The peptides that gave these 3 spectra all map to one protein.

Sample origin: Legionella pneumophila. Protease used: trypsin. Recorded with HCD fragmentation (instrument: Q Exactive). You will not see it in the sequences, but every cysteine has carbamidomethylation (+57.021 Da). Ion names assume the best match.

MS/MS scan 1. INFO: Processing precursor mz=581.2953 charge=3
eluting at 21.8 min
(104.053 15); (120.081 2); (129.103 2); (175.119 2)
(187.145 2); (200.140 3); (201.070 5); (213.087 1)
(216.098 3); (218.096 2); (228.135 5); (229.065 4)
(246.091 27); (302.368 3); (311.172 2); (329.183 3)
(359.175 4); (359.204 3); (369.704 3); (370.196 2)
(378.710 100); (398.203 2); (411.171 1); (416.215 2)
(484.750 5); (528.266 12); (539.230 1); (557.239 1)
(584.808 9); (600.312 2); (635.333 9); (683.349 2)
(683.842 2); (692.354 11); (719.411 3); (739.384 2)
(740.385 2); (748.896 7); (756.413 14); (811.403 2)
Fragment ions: 175.12 (y1); 359.20 (y3); 756.41 (y7); 378.71 (y7^2); 484.75 (y9^2); 528.27 (y10^2); 584.81 (y11^2); 635.33 (y12^2); 692.35 (y13^2); 748.90 (y14^2); 246.09 (b2); 359.18 (b3); 739.38 (y7-17); 369.70 (y7-18^2); 370.20 (y7-17^2); 683.35 (y13-18^2); 683.84 (y13-17^2); 740.39 (y14-17^2); 229.07 (b2-17); 557.24 (b5-17); 218.10 (a2); 200.14 (int NL-28); 213.09 (int PD); 216.10 (int NT); 228.14 (int NL); 311.17 (int LNT-18); 329.18 (int LNT); 416.22 (int NTLS); 104.05 (immonium M)
Candidate: MNLNTLSPDPGSRPSR
Certainty: 99%

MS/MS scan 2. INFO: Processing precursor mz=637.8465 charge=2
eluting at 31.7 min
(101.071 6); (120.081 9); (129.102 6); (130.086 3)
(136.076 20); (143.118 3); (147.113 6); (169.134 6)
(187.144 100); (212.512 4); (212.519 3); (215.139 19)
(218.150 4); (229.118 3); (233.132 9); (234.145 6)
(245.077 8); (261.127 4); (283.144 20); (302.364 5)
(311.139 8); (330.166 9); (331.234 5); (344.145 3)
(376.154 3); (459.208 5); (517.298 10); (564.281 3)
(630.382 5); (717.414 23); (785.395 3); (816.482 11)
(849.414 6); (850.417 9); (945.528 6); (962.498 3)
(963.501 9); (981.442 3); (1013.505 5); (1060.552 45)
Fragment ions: 147.11 (y1); 218.15 (y2); 331.23 (y3); 517.30 (y5); 630.38 (y6); 717.41 (y7); 816.48 (y8); 945.53 (y9); 1060.55 (y10); 215.14 (b2); 330.17 (b3); 459.21 (b4); 129.10 (y1-18); 130.09 (y1-17); 187.14 (a2); 229.12 (int ID); 245.08 (int DE); 344.15 (int DEV)
Candidate: TIDEVSLGELAK
Certainty: 99%

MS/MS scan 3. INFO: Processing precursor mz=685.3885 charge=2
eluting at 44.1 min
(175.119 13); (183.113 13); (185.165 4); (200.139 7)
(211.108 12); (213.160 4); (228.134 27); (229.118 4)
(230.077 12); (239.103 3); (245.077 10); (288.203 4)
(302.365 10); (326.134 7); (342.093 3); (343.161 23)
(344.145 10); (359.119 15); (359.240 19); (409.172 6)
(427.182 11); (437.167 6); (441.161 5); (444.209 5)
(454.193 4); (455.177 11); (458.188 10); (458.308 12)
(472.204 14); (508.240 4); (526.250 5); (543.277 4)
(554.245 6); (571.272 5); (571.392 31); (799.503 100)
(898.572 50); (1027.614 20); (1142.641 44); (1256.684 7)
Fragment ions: 175.12 (y1); 288.20 (y2); 359.24 (y3); 458.31 (y4); 571.39 (y5); 799.50 (y7); 898.57 (y8); 1027.61 (y9); 1142.64 (y10); 1256.68 (y11); 228.13 (b2); 343.16 (b3); 472.20 (b4); 571.27 (b5); 211.11 (b2-17); 326.13 (b3-17); 454.19 (b4-18); 455.18 (b4-17); 554.25 (b5-17); 200.14 (a2); 444.21 (a4); 543.28 (a5); 185.17 (int VI-28); 213.16 (int VI); 229.12 (int EV); 230.08 (int ND); 245.08 (int DE); 344.15 (int DEV); 359.12 (int NDE); 458.19 (int NDEV)
Candidate: LNDEVIDLVALR
Certainty: 99%

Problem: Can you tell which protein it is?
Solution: Large ribosomal subunit protein uL15 (rplO, Q5ZYM4).

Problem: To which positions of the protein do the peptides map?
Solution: MNLNTLSPDPGSRPSR (1-16), TIDEVSLGELAK (73-84), LNDEVIDLVALR (85-96).

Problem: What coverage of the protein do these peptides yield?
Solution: Coverage: 40 of 144 residues, 28%.